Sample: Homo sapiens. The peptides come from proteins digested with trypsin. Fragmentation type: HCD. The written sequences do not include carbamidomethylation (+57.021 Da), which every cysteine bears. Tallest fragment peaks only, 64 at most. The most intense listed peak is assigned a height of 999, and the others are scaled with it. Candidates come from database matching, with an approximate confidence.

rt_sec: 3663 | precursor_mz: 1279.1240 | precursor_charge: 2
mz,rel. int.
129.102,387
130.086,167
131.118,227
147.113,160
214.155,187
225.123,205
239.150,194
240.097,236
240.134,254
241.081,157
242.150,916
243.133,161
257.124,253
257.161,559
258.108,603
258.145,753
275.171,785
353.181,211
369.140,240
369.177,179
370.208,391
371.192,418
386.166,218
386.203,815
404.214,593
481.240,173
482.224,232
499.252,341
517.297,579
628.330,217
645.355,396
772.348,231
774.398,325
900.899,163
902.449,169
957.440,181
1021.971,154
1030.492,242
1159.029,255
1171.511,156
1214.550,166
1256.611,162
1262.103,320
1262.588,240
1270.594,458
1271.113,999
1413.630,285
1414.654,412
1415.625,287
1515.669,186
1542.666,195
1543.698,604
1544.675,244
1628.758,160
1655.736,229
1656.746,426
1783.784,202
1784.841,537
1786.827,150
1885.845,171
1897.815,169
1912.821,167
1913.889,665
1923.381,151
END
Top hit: LQQEGSENERIEELQEQLEQK
Conf.: 99%
Precursor mass error: +1.2 ppm; Taxon: Homo sapiens; Precursor neutral mass: 2556.233 Da
Fragment assignments: y1 = 147.113, y2 = 275.171, y3 = 404.214, y4 = 517.297, y5 = 645.355, y6 = 774.398, y7 = 902.449, b2 = 242.150, b3 = 370.208, b4 = 499.252, b7 = 772.348, y1-H2O = 129.102, y1-NH3 = 130.086, y2-H2O = 257.161, y2-NH3 = 258.145, y3-H2O = 386.203, y5-NH3 = 628.330, b2-NH3 = 225.123, b3-NH3 = 353.181, b4-H2O = 481.240, b4-NH3 = 482.224, a2 = 214.155, QE-H2O internal = 240.097, IE internal = 243.133, QQ internal = 257.124, QE internal = 258.108, ELQ internal = 371.192, QQE internal = 386.166